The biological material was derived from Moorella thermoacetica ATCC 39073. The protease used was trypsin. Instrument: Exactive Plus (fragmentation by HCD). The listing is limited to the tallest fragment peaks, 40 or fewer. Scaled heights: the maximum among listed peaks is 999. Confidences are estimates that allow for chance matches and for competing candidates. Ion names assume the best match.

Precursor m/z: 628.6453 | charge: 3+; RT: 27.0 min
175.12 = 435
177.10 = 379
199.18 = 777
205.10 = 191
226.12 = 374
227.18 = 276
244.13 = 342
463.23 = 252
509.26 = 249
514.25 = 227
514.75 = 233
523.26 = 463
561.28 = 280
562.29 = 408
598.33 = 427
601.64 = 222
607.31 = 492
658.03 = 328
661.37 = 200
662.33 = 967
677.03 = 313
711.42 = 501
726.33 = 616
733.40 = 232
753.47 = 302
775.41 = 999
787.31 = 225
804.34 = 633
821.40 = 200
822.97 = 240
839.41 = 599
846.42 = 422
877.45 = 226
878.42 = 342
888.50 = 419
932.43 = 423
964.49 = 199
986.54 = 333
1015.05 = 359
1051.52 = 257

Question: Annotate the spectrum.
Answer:
  175.12 y1 +R
  726.33 y6
  839.41 y7 +I
  878.42 y15²⁺
  244.13 b2 +KD
  804.34 b7
  932.43 b8 +K
  523.26 b9²⁺ +I
  561.28 y5-CH4SO
  662.33 y6-CH4SO
  775.41 y7-CH4SO
  821.40 y7-H2O
  888.50 y8-CH4SO
  846.42 y15-CH4SO²⁺
  226.12 b2-H2O
  787.31 b7-NH3
  514.25 b9-H2O²⁺
  514.75 b9-NH3²⁺
  607.31 parent-CH4SO³⁺
  199.18 internal II-CO
  227.18 internal II

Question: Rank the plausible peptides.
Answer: KDETSQDKIITM[+15.9949]M[+15.9949]VGR (firm, 99%)

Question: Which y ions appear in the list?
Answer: y1, y6, y7 and y15.

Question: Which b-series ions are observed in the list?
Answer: b2, b7, b8 and b9.

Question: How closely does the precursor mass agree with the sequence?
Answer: The calculated value is m/z 628.6449, and the resulting error is +0.6 ppm.

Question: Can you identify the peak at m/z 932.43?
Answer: At m/z 932.43: b8, corresponding to the first 8 residues (KDETSQDK), charge 1+.